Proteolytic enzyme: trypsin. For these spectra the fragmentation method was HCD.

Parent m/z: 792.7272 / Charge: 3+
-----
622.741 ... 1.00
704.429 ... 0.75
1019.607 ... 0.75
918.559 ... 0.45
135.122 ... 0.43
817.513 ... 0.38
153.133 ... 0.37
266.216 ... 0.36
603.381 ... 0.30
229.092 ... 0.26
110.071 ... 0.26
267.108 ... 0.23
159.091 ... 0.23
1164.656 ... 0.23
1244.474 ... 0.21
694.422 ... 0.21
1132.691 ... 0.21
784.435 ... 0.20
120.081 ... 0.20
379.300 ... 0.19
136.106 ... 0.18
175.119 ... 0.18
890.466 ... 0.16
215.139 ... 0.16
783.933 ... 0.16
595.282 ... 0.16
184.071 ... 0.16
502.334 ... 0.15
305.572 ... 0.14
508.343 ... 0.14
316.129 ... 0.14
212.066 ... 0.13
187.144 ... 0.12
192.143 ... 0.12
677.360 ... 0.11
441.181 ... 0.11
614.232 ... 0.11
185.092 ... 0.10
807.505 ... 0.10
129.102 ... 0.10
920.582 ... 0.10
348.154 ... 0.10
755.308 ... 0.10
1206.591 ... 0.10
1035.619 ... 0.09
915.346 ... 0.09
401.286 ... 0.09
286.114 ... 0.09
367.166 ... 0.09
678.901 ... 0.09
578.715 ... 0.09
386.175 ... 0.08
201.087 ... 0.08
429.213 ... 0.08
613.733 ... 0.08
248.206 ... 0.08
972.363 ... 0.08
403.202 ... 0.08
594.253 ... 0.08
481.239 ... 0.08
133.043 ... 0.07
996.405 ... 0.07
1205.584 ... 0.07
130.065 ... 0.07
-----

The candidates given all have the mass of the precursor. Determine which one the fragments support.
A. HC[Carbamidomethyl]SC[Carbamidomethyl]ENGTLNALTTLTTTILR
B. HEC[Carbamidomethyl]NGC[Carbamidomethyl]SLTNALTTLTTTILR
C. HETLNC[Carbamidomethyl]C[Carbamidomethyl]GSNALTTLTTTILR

Option C. b and y ions matched to peaks: 11 for A, 12 for B and 17 for C.

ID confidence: 99%
Assigned peaks: y1+ = 175.119 | y3+ = 401.286 | y4+ = 502.334 | y5+ = 603.381 | y6+ = 704.429 | y7+ = 817.513 | y8+ = 918.559 | y9+ = 1019.607 | y10+ = 1132.691 | b2+ = 267.108 | b4+ = 481.239 | b5+ = 595.282 | b6+ = 755.308 | b7+ = 915.346 | b8+ = 972.363 | b11+ = 1244.474 | b11++ = 622.741 | b10-NH3++ = 578.715 | b11-H2O++ = 613.733 | b11-NH3++ = 614.232 | internal-TL-CO = 187.144 | internal-TL = 215.139 | imm H = 110.071 | imm C(cam) = 133.043